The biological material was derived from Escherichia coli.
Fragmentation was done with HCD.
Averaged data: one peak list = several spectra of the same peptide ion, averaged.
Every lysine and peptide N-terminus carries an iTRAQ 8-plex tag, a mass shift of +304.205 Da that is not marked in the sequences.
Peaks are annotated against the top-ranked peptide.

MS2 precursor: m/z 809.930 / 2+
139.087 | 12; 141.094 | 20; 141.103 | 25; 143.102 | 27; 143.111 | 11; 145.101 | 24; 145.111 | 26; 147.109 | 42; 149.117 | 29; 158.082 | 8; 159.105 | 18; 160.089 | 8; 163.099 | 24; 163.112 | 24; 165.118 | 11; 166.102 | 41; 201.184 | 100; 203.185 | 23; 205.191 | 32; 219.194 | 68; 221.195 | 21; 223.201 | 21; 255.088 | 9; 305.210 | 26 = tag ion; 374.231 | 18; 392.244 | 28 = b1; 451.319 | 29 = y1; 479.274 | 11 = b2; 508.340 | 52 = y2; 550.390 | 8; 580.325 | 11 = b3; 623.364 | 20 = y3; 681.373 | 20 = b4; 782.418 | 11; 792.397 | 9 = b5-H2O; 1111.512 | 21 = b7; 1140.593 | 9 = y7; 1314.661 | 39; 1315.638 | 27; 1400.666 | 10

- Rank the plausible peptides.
  SSTTEWDGK
Confidence in the match: very strong, 99%